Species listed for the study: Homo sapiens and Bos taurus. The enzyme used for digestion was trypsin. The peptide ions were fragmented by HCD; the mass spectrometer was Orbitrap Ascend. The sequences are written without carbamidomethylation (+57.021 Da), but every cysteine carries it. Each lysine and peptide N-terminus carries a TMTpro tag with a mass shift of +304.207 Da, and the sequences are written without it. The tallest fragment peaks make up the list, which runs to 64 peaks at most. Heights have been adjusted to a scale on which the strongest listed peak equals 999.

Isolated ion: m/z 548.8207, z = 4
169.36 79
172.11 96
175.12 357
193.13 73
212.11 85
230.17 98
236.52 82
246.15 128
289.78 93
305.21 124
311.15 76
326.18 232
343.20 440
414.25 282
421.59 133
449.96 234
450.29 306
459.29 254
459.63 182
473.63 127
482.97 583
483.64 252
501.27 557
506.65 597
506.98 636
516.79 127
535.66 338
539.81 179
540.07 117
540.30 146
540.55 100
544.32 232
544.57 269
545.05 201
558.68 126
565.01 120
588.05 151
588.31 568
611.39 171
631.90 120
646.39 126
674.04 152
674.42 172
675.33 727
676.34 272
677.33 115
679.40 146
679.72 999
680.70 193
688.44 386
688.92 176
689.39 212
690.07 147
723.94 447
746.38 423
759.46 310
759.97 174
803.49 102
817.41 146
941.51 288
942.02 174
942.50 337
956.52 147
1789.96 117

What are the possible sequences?
RKPASGGLAASSSAPAR - 0.99

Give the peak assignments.
* 172.11 = y3^2
* 175.12 = y1
* 246.15 = y2
* 305.21 = tag ion
* 326.18 = y3-NH3
* 343.20 = y3
* 414.25 = y4
* 459.29 = b8^3
* 482.97 = b9^3
* 501.27 = y5
* 506.65 = b10^3
* 535.66 = b11^3
* 544.32 = p-H2O^4
* 544.57 = p-NH3^4
* 588.31 = y6
* 631.90 = b7^2
* 688.44 = b8^2
* 746.38 = y8
* 759.46 = b10^2
* 817.41 = y9

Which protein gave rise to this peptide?
DNA mismatch repair protein Msh3 (MSH3, P20585, Homo sapiens), residues 4 to 20.

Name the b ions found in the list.
b7, b8, b9, b10 and b11.